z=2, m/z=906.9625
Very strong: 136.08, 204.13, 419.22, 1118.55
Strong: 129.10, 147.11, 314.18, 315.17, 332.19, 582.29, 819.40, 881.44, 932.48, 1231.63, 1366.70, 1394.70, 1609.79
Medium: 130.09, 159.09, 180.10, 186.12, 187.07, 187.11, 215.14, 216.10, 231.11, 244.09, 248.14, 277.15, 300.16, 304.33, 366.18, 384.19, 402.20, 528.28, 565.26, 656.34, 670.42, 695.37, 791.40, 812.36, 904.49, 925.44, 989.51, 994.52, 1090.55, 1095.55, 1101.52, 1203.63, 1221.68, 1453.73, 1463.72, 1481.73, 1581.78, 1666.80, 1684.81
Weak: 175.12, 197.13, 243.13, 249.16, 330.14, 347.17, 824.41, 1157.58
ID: RELEQYIGELYSQGK - firm
PTMs: none | Precursor mass error: +2.8 ppm | Bonds covered: 11 of 14
Peaks accounted for:
m/z 129.10: y1-H2O
m/z 130.09: y1-NH3
m/z 136.08: imm(Y)
m/z 147.11: y1
m/z 186.12: y2-H2O
m/z 187.07: int(GE)
m/z 187.11: y2-NH3
m/z 204.13: y2
m/z 215.14: int(EL-CO)
m/z 216.10: int(SQ)
m/z 243.13: int(EL)
m/z 249.16: int(YI-CO)
m/z 277.15: int(YI)
m/z 300.16: int(IGE)
m/z 314.18: y3-H2O
m/z 315.17: y3-NH3
m/z 332.19: y3
m/z 402.20: y4-NH3
m/z 419.22: y4
m/z 528.28: b4
m/z 565.26: y5-NH3
m/z 582.29: y5
m/z 656.34: b5
m/z 695.37: y6
m/z 791.40: a6
m/z 819.40: b6
m/z 824.41: y7
m/z 881.44: y8
m/z 904.49: a7
m/z 932.48: b7
m/z 989.51: b8
m/z 994.52: y9
m/z 1090.55: a9
m/z 1101.52: b9-NH3
m/z 1118.55: b9
m/z 1157.58: y10
m/z 1203.63: a10
m/z 1231.63: b10
m/z 1366.70: a11
m/z 1394.70: b11
m/z 1453.73: a12
m/z 1463.72: b12-H2O
m/z 1481.73: b12
m/z 1581.78: a13
m/z 1609.79: b13
m/z 1666.80: b14

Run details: Protease for the digest: trypsin. MS instrument: Q Exactive.